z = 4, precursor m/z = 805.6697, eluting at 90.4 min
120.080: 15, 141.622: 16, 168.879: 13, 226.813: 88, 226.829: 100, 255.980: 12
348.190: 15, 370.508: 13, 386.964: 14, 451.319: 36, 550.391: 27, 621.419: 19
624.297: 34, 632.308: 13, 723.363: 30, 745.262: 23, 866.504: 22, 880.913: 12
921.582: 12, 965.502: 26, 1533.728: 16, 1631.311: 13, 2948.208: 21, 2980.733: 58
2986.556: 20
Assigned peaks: 120.080 (F immonium) | 451.319 (y1) | 550.391 (y2) | 621.419 (y3) | 624.297 (b3) | 723.363 (b4) | 866.504 (y5) | 965.502 (b6)
Ranking:
1. [TMTpro]-GM[Oxidation]DVLEFGGIEPNPAYETLMNAVK[TMTpro] [90%]
Mods: a TMTpro tag on the N-terminus, oxidation on M2 and a TMTpro tag on K24; Formula: C131[13C]14H229N29[15N]4O44S2; Matched intensity: 31%; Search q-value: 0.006; Order taken from the database: G1-D3, L5-E6, F7-L19, M20-N21

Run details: Enzyme: trypsin. Mass spectrometer: Orbitrap Fusion Lumos.